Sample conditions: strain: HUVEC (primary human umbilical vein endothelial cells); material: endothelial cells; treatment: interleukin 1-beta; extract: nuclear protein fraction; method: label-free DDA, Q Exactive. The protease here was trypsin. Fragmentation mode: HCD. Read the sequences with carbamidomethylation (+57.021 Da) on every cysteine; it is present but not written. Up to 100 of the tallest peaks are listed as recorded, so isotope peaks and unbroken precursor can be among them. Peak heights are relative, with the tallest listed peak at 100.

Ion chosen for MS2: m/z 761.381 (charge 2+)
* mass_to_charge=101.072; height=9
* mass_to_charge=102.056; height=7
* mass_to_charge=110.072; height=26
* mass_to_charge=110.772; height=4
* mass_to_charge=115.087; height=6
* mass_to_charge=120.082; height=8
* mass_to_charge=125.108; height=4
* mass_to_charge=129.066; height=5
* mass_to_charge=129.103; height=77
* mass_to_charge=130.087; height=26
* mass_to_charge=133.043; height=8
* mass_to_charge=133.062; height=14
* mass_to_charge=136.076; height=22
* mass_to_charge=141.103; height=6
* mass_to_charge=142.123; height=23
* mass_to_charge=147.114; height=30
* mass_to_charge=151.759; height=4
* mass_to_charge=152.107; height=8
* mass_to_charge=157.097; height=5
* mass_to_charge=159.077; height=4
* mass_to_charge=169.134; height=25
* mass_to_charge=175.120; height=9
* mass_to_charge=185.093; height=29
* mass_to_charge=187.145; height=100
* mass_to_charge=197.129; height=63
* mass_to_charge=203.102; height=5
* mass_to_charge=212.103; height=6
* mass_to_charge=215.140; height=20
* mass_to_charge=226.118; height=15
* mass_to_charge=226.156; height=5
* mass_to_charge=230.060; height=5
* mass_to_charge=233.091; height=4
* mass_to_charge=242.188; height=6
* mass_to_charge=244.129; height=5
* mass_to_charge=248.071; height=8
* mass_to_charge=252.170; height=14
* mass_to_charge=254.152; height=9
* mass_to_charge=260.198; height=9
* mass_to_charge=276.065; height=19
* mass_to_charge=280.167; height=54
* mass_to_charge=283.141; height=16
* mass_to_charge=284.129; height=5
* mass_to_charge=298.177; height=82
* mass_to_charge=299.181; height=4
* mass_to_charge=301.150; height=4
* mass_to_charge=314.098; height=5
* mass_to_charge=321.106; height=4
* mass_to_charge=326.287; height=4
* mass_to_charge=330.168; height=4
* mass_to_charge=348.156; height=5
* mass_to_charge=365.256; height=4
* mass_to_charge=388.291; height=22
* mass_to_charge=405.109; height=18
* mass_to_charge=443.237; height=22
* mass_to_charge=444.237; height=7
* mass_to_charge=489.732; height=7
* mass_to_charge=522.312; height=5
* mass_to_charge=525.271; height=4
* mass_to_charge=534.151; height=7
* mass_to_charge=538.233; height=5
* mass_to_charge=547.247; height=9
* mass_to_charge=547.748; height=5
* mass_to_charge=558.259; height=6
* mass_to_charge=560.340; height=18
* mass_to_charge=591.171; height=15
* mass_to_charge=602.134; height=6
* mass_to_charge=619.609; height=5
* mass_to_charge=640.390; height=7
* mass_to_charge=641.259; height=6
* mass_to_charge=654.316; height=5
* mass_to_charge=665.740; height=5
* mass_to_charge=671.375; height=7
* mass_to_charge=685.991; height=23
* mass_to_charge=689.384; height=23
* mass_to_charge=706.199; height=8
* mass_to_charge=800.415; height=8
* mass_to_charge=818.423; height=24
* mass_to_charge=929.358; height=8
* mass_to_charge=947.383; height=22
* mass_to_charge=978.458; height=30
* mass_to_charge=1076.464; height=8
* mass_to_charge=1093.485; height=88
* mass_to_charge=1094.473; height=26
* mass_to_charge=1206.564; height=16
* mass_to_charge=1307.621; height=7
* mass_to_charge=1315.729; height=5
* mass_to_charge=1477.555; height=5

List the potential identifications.
LTTIN(+0.98)CEEGDKLK
Confidence: firm, 99%

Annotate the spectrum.
immonium E = 102.056 | y1-H2O = 129.103 | y1-NH3 = 130.087 | immonium C(cam) = 133.043 | y1 = 147.114 | internal TT-H2O = 185.093 | a2 = 187.145 | b2-H2O = 197.129 | internal TT = 203.102 | b2 = 215.140 | y2-H2O = 242.188 | internal DK = 244.129 | internal N(+0.98)C-CO = 248.071 | y2 = 260.198 | internal N(+0.98)C = 276.065 | b3-H2O = 298.177 | b3-H2O M+1 = 299.181 | internal GDK = 301.150 | internal TIN(+0.98) = 330.168 | y3 = 388.291 | internal N(+0.98)CE = 405.109 | y8²⁺ = 489.732 | internal N(+0.98)CEE = 534.151 | y9-H2O²⁺ = 538.233 | y9²⁺ = 547.247 | y9²⁺ M+1 = 547.748 | y5 = 560.340 | y11²⁺ = 654.316 | y6-H2O = 671.375 | y6 = 689.384 | y7-H2O = 800.415 | y7 = 818.423 | y8 = 978.458 | y9-NH3 = 1076.464 | y9 = 1093.485 | y10 = 1206.564 | y11 = 1307.621